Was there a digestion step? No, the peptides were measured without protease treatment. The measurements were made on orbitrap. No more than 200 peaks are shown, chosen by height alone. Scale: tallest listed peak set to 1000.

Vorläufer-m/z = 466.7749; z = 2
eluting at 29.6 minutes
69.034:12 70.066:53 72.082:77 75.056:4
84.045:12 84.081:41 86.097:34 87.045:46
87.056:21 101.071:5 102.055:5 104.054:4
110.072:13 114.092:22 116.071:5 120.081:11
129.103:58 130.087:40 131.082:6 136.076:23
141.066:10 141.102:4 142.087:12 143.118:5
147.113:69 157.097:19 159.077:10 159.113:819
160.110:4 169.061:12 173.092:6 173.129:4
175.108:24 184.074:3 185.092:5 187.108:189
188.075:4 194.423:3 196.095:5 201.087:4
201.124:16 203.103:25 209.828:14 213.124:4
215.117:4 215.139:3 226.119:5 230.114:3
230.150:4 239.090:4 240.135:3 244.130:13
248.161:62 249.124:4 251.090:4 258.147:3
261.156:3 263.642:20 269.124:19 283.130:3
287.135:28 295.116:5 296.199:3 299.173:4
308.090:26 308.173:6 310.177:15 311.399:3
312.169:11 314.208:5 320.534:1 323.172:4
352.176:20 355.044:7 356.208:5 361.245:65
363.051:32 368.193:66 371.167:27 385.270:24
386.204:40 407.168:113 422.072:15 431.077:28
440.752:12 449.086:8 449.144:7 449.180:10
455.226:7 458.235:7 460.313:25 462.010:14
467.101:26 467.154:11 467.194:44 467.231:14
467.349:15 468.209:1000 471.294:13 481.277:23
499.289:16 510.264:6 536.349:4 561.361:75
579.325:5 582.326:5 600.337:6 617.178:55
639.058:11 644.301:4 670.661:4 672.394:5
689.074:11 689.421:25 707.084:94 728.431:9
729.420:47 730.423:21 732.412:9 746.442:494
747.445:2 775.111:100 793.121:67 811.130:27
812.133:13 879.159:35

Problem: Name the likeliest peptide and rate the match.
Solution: SVGQTVITK
Assignment confidence: 0.99

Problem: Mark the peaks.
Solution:
72.082 immonium V
84.045 immonium Q-NH3
84.081 immonium K-NH3
86.097 immonium L/I
101.071 immonium Q
129.103 y1-H2O
130.087 y1-NH3
147.113 y1
157.097 int(VG)
159.113 a2
173.129 int(TV-CO)
187.108 b2
201.124 int(TV)
215.139 int(IT)
226.119 b3-H2O
230.114 int(QT)
230.150 y2-H2O
244.130 b3
248.161 y2
269.124 int(GQT-H2O)
287.135 int(GQT)
296.199 int(TVI-H2O)
314.208 int(TVI)
361.245 y3
386.204 int(VGQT)
455.226 b5-H2O
460.313 y4
561.361 y5
672.394 y6-NH3
689.421 y6
728.431 y7-H2O
729.420 y7-NH3
730.423 y7-NH3 13C
746.442 y7
747.445 y7 13C

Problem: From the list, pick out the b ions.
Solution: b2 and b3.